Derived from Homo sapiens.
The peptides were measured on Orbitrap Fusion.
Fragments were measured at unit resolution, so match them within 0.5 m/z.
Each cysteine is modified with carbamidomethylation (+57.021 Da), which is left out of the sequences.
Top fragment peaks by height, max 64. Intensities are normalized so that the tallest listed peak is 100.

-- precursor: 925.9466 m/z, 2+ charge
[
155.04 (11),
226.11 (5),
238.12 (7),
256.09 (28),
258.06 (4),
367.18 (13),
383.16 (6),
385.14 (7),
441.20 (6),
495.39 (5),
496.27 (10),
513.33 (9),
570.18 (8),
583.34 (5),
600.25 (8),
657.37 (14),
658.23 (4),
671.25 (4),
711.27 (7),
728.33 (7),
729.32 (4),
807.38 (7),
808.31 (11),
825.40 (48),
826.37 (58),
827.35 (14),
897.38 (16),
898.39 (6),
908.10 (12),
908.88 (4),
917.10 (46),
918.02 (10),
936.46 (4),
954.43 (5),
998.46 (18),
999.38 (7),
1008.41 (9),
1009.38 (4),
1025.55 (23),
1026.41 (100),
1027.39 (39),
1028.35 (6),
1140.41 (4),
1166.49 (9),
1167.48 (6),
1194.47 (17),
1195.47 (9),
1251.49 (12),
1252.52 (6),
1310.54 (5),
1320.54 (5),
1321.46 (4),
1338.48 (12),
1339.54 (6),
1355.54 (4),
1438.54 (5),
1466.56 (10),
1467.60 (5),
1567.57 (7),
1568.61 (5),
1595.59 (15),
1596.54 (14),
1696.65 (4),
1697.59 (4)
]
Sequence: R(+10.01)SELSQDAEPAGSQETK(+8.01) (confidence 99%)
Modified residues: a heavy SILAC label on R1 and a heavy SILAC label on K17; Molecular formula: C61[13C]12H121N17[15N]6O32; Cleavages seen: 13 of 16; Source protein: U3 small nucleolar RNA-associated protein 14 homolog A (UTP14A, Q9BVJ6); Taxon: Homo sapiens; Neutral mass: 1849.879 Da; Order taken from the database: R1-E3, S13-Q14
Peak assignments: y1 at 155.04 | a2 at 226.11 | y2-H2O at 238.12 | y2 at 256.09 | y3-H2O at 367.18 | b3 at 383.16 | y3 at 385.14 | b4 at 496.27 | y4 or y10++ at 513.33 | b5 at 583.34 | y5 at 600.25 | y6 at 657.37 | y6 M+1 at 658.23 | y7 at 728.33 | y7 M+1 at 729.32 | y8-H2O at 807.38 | b7-H2O or y8-NH3 at 808.31 | y8 at 825.40 | b7 at 826.37 | b7 M+1 at 827.35 | b8 at 897.38 | b8 M+1 at 898.39 | precursor-H2O++ at 917.10 | y9-H2O at 936.46 | y9 at 954.43 | a9 at 998.46 | b9-H2O or y10-NH3 at 1008.41 | y10 at 1025.55 | b9 at 1026.41 | b9 M+1 at 1027.39 | y11 at 1140.41 | a11 at 1166.49 | b11 at 1194.47 | b11 M+1 at 1195.47 | b12 at 1251.49 | b12 M+1 at 1252.52 | a13 at 1310.54 | b13-H2O at 1320.54 | b13 or y13-NH3 at 1338.48 | y13 at 1355.54 | a14 at 1438.54 | b14 at 1466.56 | b14 M+1 at 1467.60 | a15 at 1567.57 | b15 at 1595.59 | b15 M+1 at 1596.54 | b16 at 1696.65 | b16 M+1 at 1697.59